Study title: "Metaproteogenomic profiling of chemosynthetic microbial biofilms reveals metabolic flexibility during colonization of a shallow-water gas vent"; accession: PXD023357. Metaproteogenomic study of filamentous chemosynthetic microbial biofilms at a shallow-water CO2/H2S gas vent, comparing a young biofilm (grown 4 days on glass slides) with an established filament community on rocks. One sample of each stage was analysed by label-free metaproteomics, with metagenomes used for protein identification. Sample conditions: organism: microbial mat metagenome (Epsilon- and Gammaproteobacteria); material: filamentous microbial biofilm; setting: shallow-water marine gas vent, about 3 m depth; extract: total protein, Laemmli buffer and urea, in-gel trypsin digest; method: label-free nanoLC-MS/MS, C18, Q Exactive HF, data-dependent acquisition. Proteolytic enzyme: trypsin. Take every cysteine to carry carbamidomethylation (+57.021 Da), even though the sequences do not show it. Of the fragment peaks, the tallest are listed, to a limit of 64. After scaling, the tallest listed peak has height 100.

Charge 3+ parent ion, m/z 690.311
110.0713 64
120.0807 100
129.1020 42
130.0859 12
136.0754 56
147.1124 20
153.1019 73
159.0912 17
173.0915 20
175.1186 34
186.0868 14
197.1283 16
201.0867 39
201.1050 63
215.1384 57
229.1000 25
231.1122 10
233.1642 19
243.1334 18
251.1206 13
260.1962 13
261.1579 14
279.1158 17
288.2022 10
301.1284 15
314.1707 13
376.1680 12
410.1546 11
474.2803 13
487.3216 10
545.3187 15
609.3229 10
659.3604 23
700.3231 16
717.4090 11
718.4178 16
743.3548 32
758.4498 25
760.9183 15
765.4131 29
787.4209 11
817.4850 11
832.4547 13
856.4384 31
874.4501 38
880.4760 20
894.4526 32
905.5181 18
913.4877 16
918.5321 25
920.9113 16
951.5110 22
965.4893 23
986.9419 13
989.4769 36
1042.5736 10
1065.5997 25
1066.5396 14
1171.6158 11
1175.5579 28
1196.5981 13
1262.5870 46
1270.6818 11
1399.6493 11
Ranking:
1) PMFMYHSWDSQNAWLR | 0.99
Monoisotopic mass: 2067.9084 Da | Intensity explained: 48% | Bonds covered: 13 of 15 | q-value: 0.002 | Observed mass: 2067.911 Da
Interpreted peaks:
110.0713 64 imm(H)
120.0807 100 imm(F)
129.1020 42 unassigned
130.0859 12 unassigned
136.0754 56 imm(Y)
147.1124 20 unassigned
153.1019 73 unassigned
159.0912 17 imm(W)
173.0915 20 unassigned
175.1186 34 y1
186.0868 14 internal NA
197.1283 16 unassigned
201.0867 39 unassigned
201.1050 63 a2
215.1384 57 unassigned
229.1000 25 b2
231.1122 10 unassigned
233.1642 19 unassigned
243.1334 18 unassigned
251.1206 13 internal MF-28
260.1962 13 unassigned
261.1579 14 unassigned
279.1158 17 internal MF
288.2022 10 y2
301.1284 15 internal YH
314.1707 13 unassigned
376.1680 12 b3
410.1546 11 internal MFM
474.2803 13 y3
487.3216 10 unassigned
545.3187 15 y4
609.3229 10 unassigned
659.3604 23 y5
700.3231 16 y11^2+
717.4090 11 unassigned
718.4178 16 unassigned
743.3548 32 unassigned
758.4498 25 unassigned
760.9183 15 unassigned
765.4131 29 unassigned
787.4209 11 y6
817.4850 11 unassigned
832.4547 13 unassigned
856.4384 31 y7-18
874.4501 38 y7
880.4760 20 unassigned
894.4526 32 unassigned
905.5181 18 unassigned
913.4877 16 unassigned
918.5321 25 unassigned
920.9113 16 y14^2+
951.5110 22 unassigned
965.4893 23 unassigned
986.9419 13 unassigned
989.4769 36 y8
1042.5736 10 unassigned
1065.5997 25 unassigned
1066.5396 14 unassigned
1171.6158 11 unassigned
1175.5579 28 y9
1196.5981 13 unassigned
1262.5870 46 y10
1270.6818 11 unassigned
1399.6493 11 y11